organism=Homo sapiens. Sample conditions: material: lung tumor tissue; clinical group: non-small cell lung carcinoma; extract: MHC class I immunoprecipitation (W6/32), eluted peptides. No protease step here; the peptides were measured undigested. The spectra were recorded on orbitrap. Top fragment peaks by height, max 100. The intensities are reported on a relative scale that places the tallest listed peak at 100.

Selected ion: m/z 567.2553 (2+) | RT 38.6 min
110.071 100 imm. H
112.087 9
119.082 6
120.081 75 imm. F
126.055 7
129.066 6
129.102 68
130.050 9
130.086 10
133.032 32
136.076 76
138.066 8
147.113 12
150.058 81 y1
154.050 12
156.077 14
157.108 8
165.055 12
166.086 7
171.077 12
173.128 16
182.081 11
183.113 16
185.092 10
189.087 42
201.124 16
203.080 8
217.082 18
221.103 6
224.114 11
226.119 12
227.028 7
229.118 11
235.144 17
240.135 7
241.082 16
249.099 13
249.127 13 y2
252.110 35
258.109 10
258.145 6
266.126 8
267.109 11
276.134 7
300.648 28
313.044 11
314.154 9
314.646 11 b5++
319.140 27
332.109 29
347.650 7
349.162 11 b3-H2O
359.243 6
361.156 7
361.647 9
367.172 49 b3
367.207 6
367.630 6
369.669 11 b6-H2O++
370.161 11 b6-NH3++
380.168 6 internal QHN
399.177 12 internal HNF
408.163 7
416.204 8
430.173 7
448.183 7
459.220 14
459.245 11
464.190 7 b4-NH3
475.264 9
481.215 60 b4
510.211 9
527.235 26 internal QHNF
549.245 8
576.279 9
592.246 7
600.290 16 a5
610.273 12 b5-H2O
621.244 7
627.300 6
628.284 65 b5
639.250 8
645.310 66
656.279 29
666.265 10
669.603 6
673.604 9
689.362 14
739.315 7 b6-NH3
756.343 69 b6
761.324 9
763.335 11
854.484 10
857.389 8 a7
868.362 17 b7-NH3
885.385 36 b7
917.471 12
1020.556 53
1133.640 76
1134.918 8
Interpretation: TQHNFQEVM, probability 99%
Modifications: none
Elemental formula: C48H72N14O16S
Calculated mass: 1132.4971 Da
Explained intensity: 37%
Backbone bonds with an ion: 6 of 8
Species: Homo sapiens
Likely co-fragmented peptide: SEDLLKEHY (2+), giving 182.081 y1 | 217.082 b2 | 319.140 y2 | 332.109 b3 | 448.183 y3 | 576.279 y4 | 689.362 y5 | 917.471 y7